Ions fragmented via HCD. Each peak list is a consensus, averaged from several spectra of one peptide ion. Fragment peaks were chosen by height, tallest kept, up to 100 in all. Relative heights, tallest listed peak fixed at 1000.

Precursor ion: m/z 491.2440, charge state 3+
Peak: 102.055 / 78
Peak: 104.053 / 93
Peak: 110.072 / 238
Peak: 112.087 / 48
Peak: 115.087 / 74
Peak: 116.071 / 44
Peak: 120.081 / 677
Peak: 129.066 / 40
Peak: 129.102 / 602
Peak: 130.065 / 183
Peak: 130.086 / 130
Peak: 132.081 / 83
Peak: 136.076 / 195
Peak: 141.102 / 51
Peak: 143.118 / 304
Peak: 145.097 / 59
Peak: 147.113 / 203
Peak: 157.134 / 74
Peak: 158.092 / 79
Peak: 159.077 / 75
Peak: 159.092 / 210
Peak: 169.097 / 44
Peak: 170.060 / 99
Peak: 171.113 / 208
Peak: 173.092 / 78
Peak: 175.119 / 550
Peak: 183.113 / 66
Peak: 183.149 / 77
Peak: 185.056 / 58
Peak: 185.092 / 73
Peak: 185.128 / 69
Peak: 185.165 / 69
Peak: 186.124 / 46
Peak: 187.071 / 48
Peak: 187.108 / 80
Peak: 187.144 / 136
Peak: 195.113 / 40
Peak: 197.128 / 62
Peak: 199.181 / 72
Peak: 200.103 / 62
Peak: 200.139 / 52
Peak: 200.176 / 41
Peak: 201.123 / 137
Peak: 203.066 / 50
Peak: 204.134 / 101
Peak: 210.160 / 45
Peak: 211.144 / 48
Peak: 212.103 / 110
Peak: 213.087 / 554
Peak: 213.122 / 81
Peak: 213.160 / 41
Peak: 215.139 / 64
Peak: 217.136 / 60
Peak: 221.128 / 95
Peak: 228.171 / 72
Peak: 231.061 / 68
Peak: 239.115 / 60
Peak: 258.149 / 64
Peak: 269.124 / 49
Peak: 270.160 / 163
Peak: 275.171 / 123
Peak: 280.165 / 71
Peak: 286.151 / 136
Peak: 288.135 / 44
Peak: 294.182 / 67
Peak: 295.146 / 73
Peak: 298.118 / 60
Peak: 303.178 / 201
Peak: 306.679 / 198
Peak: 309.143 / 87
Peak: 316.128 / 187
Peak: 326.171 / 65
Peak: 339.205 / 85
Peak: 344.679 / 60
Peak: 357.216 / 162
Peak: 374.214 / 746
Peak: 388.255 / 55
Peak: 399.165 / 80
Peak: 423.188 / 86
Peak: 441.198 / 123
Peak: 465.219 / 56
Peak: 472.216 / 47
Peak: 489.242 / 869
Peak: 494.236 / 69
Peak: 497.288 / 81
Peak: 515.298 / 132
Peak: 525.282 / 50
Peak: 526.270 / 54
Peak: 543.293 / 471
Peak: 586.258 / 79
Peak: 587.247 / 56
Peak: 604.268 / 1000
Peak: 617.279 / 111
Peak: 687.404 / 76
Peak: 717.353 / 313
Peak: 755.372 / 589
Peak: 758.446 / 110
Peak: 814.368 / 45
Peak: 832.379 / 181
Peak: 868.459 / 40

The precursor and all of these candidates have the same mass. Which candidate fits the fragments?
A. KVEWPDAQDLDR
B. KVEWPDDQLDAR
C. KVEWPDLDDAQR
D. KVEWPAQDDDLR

Option C.

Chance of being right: 99%
Marked peaks: imm. E 102.055, imm. R-NH3 112.087, y1-NH3+ 158.092, int(DA-CO) 159.077, imm. W 159.092, y1+ 175.119, int(PD-CO) 185.092, int(DA) 187.071, int(AQ) 200.103, a2+ 200.176, int(DD-CO) 203.066, b2-H2O+ 210.160, b2-NH3+ 211.144, int(PD) 213.087, b2+ 228.171, int(DD) 231.061, y2-NH3+ 286.151, int(EW-CO) 288.135, int(EW-H2O) 298.118, y2+ 303.178, int(EW) 316.128, int(PDL) 326.171, b3-H2O+ 339.205, b3+ 357.216, y3+ 374.214, int(WPD) 399.165, int(PDLD) 441.198, y8++ 465.219, y4-NH3+ 472.216, y4+ 489.242, a4+ 515.298, b4-H2O+ 525.282, b4-NH3+ 526.270, b4+ 543.293, y5-H2O+ 586.258, y5-NH3+ 587.247, y5+ 604.268, y6+ 717.353, b6+ 755.372, y7-H2O+ 814.368, y7+ 832.379, b7+ 868.459